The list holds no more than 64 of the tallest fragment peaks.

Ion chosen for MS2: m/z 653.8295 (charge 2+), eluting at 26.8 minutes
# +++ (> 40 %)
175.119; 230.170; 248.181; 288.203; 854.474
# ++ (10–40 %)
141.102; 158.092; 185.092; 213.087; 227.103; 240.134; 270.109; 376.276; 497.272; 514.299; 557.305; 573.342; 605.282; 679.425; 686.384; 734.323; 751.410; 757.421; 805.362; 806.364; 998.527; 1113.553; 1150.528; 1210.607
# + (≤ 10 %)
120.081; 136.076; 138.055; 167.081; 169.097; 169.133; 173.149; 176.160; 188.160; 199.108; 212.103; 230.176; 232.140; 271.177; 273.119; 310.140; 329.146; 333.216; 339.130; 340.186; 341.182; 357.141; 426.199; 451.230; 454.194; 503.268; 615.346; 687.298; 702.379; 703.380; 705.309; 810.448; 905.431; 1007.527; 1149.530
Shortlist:
* [TMT6plex]-MEDEAVLDR: confident
Modifications: a TMT 6/10/11-plex tag on the N-terminus
Molecular formula: C51[13C]4H92N13[15N]O20S
Calculated mass: 1305.6438 Da
Bonds covered: 4 of 8
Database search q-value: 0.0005
Observed mass: 1305.644 Da
Residues whose order the peaks leave open: M1-D3, V6-D8
Peak labels: y1 at 175.119, y5 at 573.342, y6 at 702.379, b3 at 605.282, b4 at 734.323, b5 at 805.362, y1-NH3 at 158.092, y2-NH3 at 273.119, a1 at 333.216, whole tag at 230.170

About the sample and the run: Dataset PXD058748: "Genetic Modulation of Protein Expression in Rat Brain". Source organism: Rattus norvegicus. Sample conditions: material: whole brain. Proteolysis was carried out with trypsin. Acquisition: HCD on Orbitrap Fusion.